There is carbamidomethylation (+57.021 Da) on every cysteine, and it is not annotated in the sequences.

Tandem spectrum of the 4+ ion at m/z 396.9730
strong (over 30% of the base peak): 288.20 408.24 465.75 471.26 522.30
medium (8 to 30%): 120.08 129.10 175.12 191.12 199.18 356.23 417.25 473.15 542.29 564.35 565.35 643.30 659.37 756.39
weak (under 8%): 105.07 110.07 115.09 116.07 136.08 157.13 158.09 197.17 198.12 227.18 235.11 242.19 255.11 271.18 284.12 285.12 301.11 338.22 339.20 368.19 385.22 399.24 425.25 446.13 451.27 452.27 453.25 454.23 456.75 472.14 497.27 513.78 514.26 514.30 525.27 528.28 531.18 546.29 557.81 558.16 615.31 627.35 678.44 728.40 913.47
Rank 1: KLNDALDRLEELR (firm)
Mods: none | Calculated mass: 1583.8631 Da | Matched intensity: 66% | Source protein: Dystonin (DST, Q03001) | Position in protein: 7165-7177 | Organism: Homo sapiens | Observed mass: 1583.863 Da | Order not shown by the fragments: K1-L2
Annotated peaks: [(175.12, "y1"), (288.20, "y2"), (417.25, "y3"), (546.29, "y4"), (659.37, "y5"), (408.24, "y6++"), (465.75, "y7++"), (522.30, "y8++"), (557.81, "y9++"), (242.19, "b2"), (356.23, "b3"), (471.26, "b4"), (542.29, "b5"), (158.09, "y1-NH3"), (271.18, "y2-NH3"), (399.24, "y3-H2O"), (528.28, "y4-H2O"), (913.47, "y7-NH3"), (456.75, "y7-H2O++"), (513.78, "y8-NH3++"), (338.22, "b3-H2O"), (339.20, "b3-NH3"), (453.25, "b4-H2O"), (454.23, "b4-NH3"), (525.27, "b5-NH3"), (514.30, "a5"), (301.11, "int(NDA)"), (385.22, "int(LDR)")]

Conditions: Sample source (organism): Homo sapiens. Conditions of this sample: material: bladder tissue; method: LC-MS/MS, Q Exactive HF. Protease used: trypsin. Fragmentation type: HCD.